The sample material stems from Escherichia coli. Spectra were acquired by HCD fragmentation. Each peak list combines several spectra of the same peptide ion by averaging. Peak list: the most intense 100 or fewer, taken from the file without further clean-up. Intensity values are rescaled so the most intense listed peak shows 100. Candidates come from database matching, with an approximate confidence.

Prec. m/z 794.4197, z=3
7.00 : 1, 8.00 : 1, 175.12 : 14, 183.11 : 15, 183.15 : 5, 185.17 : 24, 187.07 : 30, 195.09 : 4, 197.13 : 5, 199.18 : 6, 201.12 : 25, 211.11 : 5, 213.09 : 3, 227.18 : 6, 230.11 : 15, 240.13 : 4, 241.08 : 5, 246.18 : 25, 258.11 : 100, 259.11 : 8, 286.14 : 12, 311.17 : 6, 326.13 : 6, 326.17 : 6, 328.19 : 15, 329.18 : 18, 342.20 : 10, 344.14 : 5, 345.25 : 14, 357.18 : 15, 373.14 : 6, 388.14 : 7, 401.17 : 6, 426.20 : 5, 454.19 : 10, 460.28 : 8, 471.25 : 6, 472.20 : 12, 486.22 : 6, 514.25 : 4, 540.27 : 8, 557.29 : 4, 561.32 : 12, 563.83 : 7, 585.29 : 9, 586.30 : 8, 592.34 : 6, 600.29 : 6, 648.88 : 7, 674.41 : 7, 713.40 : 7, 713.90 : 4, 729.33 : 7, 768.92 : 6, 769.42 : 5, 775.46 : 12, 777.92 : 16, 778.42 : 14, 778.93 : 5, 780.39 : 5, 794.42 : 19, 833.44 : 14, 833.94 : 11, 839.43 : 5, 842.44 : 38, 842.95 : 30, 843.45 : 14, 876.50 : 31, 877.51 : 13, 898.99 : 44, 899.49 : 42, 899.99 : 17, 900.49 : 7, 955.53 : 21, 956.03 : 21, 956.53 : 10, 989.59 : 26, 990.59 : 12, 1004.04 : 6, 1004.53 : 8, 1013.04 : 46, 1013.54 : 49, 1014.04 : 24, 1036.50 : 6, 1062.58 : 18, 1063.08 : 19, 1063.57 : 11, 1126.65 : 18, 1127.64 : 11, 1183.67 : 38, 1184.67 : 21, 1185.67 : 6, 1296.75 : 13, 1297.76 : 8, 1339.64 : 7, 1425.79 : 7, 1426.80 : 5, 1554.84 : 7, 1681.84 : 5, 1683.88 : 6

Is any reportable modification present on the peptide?
No, nothing to report.

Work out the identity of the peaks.
246.18: y2 +VK | 345.25: y3 +V | 460.28: y4 +D | 561.32: y5 +T | 674.41: y6 +L | 775.46: y7 +T | 876.50: y8 +T | 989.59: y9 +L | 1126.65: y10 +H | 563.83: y10++ | 1183.67: y11 +G | 592.34: y11++ | 1296.75: y12 +L | 648.88: y12++ | 1425.79: y13 +E | 713.40: y13++ | 1554.84: y14 +E | 777.92: y14++ | 1683.88: y15 +E | 842.44: y15++ | 898.99: y16++ +L | 955.53: y17++ +L | 1013.04: y18++ +D | 1062.58: y19++ +V | 258.11: b3 +AGE | 357.18: b4 +V | 472.20: b5 +D | 585.29: b6 +L | 768.92: y14-H2O++ | 833.44: y15-H2O++ | 1004.04: y18-H2O++ | 454.19: b5-H2O | 230.11: a3 | 329.18: a4 | 557.29: a6 | 794.42: parent+++ | 187.07: int(GE) | 195.09: int(GH) | 199.18: int(LL-CO) | 227.18: int(LL) | 286.14: int(GEV) | 326.13: int(EVD-H2O) | 328.19: int(VDL) | 342.20: int(DLL) | 344.14: int(EVD) | 388.14: int(EEE) | 401.17: int(GEVD) | 471.25: int(DLLE) | 259.11: b3 iso1 | 713.90: y13++ iso1 | 769.42: y14-H2O++ iso1 | 778.42: y14++ iso1 | 778.93: y14++ iso2 | 833.94: y15-H2O++ iso1 | 842.95: y15++ iso1 | 843.45: y15++ iso2 | 877.51: y8 iso1 | 899.49: y16++ iso1 | 899.99: y16++ iso2 | 900.49: y16++ iso3 | 956.03: y17++ iso1 | 956.53: y17++ iso2 | 990.59: y9 iso1 | 1004.53: y18-H2O++ iso1 | 1013.54: y18++ iso1 | 1014.04: y18++ iso2 | 1063.08: y19++ iso1 | 1063.57: y19++ iso2 | 1127.64: y10 iso1 | 1184.67: y11 iso1 | 1185.67: y11 iso2 | 1297.76: y12 iso1 | 1426.80: y13 iso1

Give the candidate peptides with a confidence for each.
AGEVDLLEEELGHLTTLTDVVK (very high, 99%)

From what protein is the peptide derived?
Chemotaxis protein CheA (cheA, P07363), residues 169 to 190.

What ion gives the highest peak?
That's b3 at m/z 258.11, in other words the first 3 residues (AGE), charge 1+.

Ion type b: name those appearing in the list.
b3, b4, b5 and b6.

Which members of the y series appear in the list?
y2, y3, y4, y5, y6, y7, y8, y9, y10, y11, y12, y13, y14, y15, y16, y17, y18 and y19.